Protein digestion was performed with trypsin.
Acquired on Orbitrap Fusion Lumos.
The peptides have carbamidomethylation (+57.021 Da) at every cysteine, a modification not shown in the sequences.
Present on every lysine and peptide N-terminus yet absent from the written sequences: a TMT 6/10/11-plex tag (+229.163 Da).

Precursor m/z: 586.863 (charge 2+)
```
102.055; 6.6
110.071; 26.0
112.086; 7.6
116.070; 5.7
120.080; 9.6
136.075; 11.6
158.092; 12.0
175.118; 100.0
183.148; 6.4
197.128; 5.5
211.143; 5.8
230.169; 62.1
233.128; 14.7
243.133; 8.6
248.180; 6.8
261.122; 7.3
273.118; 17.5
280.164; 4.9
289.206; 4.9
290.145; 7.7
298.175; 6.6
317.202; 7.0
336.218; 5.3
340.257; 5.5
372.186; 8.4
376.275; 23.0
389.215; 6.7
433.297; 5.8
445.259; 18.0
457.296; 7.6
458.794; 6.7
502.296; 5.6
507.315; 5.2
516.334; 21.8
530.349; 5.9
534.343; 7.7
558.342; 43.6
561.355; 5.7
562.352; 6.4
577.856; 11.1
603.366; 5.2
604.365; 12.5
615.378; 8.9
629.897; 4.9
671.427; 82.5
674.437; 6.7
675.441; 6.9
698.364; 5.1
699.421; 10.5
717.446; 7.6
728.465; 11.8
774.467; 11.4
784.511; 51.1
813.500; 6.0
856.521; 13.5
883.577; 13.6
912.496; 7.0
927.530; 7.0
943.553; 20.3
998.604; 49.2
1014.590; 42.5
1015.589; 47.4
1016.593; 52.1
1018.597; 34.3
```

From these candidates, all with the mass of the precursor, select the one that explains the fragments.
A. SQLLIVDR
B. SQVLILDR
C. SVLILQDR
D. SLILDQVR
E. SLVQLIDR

A. b and y ions matched: 14 for A, 8 for B, 6 for C, 4 for D and 6 for E.

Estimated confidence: 99%
Matched peaks:
  175.118 y1
  671.427 b4
  230.169 whole tag
  784.511 b5
  998.604 b7
  558.342 b3
  445.259 b2
  273.118 y2-NH3
  883.577 b6
  856.521 y7
  158.092 y1-NH3
  728.465 y6
  577.856 precursor-H2O(2+)
  615.378 y5
  372.186 y3-NH3
  290.145 y2
  112.086 imm(R-NH3)
  317.202 b1
  389.215 y3
  530.349 a3
  502.296 y4
  340.257 internal-LLI
  289.206 a1